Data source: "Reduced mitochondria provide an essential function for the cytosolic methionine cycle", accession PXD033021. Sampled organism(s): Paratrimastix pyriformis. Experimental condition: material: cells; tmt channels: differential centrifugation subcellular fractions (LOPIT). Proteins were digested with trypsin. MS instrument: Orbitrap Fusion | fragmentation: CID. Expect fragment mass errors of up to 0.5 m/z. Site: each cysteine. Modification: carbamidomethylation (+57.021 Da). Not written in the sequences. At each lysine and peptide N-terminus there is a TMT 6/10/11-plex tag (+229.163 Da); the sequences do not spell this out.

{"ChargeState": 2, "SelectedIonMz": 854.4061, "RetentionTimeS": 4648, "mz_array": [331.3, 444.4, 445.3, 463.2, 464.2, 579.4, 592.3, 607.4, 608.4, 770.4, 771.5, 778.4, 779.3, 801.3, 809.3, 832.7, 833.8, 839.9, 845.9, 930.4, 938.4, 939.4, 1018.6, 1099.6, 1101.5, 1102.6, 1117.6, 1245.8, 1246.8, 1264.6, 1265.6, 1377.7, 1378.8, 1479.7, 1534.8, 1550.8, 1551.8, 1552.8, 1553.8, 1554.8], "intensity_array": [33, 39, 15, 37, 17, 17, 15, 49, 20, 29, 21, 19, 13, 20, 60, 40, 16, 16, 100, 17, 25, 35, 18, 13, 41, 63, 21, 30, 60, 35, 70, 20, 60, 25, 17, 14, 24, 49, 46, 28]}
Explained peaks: 463.2: y3 +CQR; 592.3: y4 +E; 778.4: y6 +SV; 938.4: y7 +C; 1101.5: y8 +Y; 1264.6: y9 +Y; 1377.7: y10 +L; 331.3: b1 +T; 444.4: b2 +L; 607.4: b3 +Y; 770.4: b4 +Y; 930.4: b5 +C; 1245.8: b8 +SVE; 1099.6: b7-NH3; 579.4: a3; 845.9: precursor-H2O²⁺; 445.3: b2 iso1; 608.4: b3 iso1
Leading candidate: TLYYCSVECQR
Match confidence: 99%
Runners-up: none
Mods: only the fixed ones | Calculated mass: 1706.7959 Da | Backbone bonds with an ion: 7 of 10 | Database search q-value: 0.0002 | Neutral mass: 1706.798 Da | Order taken from the database: S6-V7, C9-R11